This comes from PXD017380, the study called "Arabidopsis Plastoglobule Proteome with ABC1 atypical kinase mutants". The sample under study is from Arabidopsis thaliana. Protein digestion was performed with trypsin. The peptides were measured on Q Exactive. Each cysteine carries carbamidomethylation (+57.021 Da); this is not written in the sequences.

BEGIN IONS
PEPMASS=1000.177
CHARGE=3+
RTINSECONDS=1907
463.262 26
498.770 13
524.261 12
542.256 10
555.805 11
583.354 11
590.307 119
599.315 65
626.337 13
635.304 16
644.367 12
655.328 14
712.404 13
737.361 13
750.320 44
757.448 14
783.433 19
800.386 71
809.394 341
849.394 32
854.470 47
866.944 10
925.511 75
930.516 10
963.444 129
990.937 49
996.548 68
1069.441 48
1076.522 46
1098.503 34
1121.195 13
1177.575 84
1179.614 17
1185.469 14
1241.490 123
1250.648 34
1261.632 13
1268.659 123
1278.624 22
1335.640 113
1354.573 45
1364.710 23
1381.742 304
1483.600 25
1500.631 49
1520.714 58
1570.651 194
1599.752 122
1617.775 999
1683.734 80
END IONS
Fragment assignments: b10(2+) (463.26); b11(2+) (498.77); internal PGQGTT (542.26); b12(2+) (555.81); b6 (583.35); b13-18(2+) (590.31); b13(2+) (599.32); y7 (635.30); b7 (712.40); y8 (750.32); b8 (783.43); y17-18(2+) (800.39); y17(2+) (809.39); y9 (849.39); b9 (854.47); b10 (925.51); y10 (963.44); b11 (996.55); y11 (1076.52); y12 (1177.58); b13-18 (1179.61); b14-18 (1250.65); b14 (1268.66); y13 (1278.62); y14 (1335.64); b15-17 (1364.71); b15 (1381.74); y16 (1520.71); y17-18 (1599.75); y17 (1617.78)
Likeliest peptide: KALAAQEAAAANSAIPGQGTTINVDDTSGGAK, 0.99
Modifications: none; Monoisotopic mass: 2997.5003 Da; Intensity explained: 80%; Bonds covered: 19 of 31; Source protein: Ras-related protein RABA2c (RABA2C, Q96283); Location: 180-211; Organism: Arabidopsis thaliana; Order not fixed by the main ion series: K1-Q6, G17-Q18, D26-K32